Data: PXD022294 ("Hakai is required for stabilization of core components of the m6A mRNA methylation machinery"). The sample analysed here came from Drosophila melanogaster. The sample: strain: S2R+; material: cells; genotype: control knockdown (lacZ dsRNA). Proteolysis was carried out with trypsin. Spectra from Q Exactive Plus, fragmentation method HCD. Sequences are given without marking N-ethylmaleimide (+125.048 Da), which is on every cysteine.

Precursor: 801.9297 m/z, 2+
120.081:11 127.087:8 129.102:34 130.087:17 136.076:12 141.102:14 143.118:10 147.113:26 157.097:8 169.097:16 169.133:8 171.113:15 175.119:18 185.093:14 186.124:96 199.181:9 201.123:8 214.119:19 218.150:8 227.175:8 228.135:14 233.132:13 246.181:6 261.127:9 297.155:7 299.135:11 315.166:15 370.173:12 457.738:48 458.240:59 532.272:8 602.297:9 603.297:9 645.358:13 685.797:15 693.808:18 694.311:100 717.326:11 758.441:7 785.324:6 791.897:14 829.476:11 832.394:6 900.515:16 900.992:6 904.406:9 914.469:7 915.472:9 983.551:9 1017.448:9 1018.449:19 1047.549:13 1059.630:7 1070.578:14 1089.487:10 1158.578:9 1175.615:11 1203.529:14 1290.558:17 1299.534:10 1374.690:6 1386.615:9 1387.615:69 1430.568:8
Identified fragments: y1 147.11, y4 532.27, y5 645.36, y6 758.44, y7 829.48, y8 900.52, y9 1047.55, y10 1175.62, b2 228.14, b3 315.17, y1-H2O 129.10, y1-NH3 130.09, y9-CH4SO 983.55, y10-NH3 1158.58, b3-H2O 297.16
ID: LNSLQM[Oxidation]AALLQQEK 0.99
Molecular formula: C68H119N19O23S | Organism: Drosophila melanogaster | Residues whose order the peaks leave open: L1-N2, Q11-E13